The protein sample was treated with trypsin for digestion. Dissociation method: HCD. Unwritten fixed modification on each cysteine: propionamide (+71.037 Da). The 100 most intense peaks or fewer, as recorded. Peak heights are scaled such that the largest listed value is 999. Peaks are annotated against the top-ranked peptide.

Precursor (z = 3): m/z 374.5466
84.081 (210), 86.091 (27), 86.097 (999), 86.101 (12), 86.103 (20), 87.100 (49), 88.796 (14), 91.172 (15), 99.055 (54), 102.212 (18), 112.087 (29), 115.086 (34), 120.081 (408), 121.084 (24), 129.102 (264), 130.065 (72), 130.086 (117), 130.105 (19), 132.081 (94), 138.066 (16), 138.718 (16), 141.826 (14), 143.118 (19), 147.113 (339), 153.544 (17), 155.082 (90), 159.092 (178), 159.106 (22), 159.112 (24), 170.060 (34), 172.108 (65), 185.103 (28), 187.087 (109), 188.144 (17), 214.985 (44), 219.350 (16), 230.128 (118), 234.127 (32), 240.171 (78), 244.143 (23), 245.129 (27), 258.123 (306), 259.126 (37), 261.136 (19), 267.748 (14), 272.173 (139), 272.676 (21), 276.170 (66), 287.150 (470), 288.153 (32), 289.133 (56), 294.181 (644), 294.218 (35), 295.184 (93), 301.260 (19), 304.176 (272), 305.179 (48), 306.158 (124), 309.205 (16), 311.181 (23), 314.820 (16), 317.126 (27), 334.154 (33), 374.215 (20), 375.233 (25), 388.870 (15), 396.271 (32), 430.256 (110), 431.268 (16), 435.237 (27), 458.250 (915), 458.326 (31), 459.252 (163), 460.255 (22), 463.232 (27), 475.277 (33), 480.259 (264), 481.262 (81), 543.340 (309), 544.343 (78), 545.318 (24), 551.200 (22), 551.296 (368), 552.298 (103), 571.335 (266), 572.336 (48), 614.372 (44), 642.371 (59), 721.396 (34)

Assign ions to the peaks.
84.081 imm. K-NH3, 86.097 imm. L/I, 87.100 imm. L/I isotope, 112.087 imm. R-NH3, 120.081 imm. F, 121.084 imm. F isotope, 129.102 y(1)-H2O, 130.086 y(1)-NH3, 130.105 y(1)-H2O isotope, 147.113 y(1), 155.082 internal PG, 159.092 imm. W, 230.128 internal AW-CO, 258.123 internal AW, 259.126 internal AW isotope, 276.170 y(2)-H2O, 287.150 b(2)-NH3, 288.153 b(2)-NH3 isotope, 294.181 y(2), 295.184 y(2) isotope, 304.176 b(2), 305.179 b(2) isotope, 306.158 internal WF-CO, 311.181 internal RPG, 334.154 internal WF, 430.256 a(4), 458.250 b(4), 459.252 b(4) isotope, 460.255 b(4) 2nd isotope, 463.232 y(3)-NH3, 480.259 y(3), 481.262 y(3) isotope, 543.340 a(5), 544.343 a(5) isotope, 551.296 y(4), 552.298 y(4) isotope, 571.335 b(5), 572.336 b(5) isotope, 614.372 a(6), 642.371 b(6), 721.396 y(6)

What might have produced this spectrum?
FRPGIAWFK, probability 0.99

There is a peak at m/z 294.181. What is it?
The ion y(2) accounts for m/z 294.181: the last 2 residues (FK), charge 1+.

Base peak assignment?
The ion observed at m/z 86.097 is imm. L/I. It represents the immonium ion of leucine or isoleucine.

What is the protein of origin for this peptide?
Photosystem I P700 chlorophyll a apoprotein A2 (psaB, G9FI91, Phaeocystis antarctica), residues 161 to 169 (not unique: other genes encoding it, 1).